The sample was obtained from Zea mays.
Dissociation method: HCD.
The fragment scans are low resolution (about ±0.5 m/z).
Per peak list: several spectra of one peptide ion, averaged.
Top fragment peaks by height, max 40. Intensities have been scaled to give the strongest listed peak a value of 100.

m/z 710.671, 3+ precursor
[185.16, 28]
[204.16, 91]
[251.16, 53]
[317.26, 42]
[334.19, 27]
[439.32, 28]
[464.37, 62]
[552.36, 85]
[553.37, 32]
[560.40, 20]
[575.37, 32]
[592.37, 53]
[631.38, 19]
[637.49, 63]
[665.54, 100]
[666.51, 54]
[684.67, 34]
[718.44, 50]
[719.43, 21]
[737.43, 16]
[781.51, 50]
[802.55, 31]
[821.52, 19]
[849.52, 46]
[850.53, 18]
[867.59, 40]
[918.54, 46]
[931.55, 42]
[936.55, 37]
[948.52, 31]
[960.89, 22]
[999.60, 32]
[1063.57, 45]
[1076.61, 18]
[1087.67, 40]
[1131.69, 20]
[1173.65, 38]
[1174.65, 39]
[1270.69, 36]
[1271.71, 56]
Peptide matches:
- IHDWPSLSMDENLQM(+15.99)IGK (very strong, 99%)
Mods: oxidation on M15
Intensity explained: 45%
Bond coverage: 10 of 17
Peak identities:
204.16: y2
317.26: y3
464.37: y4
592.37: y5
948.52: y8
1063.57: y9
251.16: b2
552.36: b4
849.52: b7
936.55: b8
631.38: b5-H2O
918.54: b8-H2O
821.52: a7
931.55: y8-NH3 or y16-H2O(2+)
553.37: b4+i
850.53: b7+i